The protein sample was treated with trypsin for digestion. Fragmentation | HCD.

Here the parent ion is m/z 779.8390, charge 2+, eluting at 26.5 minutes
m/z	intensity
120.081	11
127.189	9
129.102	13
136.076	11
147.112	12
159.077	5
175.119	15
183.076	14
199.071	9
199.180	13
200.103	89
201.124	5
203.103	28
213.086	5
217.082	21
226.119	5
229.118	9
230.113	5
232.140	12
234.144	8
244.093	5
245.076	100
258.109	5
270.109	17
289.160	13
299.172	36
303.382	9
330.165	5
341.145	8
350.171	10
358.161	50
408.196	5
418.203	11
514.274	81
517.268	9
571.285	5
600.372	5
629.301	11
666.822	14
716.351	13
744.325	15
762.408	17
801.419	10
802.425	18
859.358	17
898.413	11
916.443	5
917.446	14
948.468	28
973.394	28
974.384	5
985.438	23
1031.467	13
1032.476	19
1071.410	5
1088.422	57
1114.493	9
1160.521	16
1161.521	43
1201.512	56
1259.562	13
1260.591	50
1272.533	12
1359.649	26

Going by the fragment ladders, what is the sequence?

Precursor at m/z 779.8390 and 2+, hence neutral mass 1557.663 Da.

For the y series, read from the C-terminus and start from water plus a proton (19.018):
y1 175.119: +156.101 = R
y2 232.140: +57.021 = G
y ion 514.274: +282.134 = residues left unassigned
y ion 629.301: +115.027 = D
y ion 744.325: +115.024 = D
y ion 859.358: +115.033 = D
y ion 973.394: +114.036 = N
y ion 1088.422: +115.028 = D
y ion 1201.512: +113.090 = L/I
The last y ion falls 357.16 short of MH+, which corresponds to residues left unassigned

b series, read from the N-terminus, starting from a proton (1.007):
b2 245.076: +244.069 = maybe D + E, or M(+15.99) + P; order not shown
b3 358.161: +113.085 = L/I

Combined: {244.069}LLDNDDD{282.134}GR. These steps give only the mass of each gap. Leu and Ile weigh the same, so both are written L.

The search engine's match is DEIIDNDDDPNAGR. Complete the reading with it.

DE weighs 244.070, for the gap of 244.069.
PNA weighs 282.133, for the gap of 282.134.
Its calculated mass is 1557.654 Da, and the precursor gives 1557.663.

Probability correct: 0.99
Marked peaks:
- y1, 175.119
- a2, 217.082
- y2, 232.140
- b2, 245.076
- a3, 330.165
- b3, 358.161
- y5, 514.274
- y6, 629.301
- y7, 744.325
- y8, 859.358
- y9, 973.394
- y10, 1088.422
- y11, 1201.512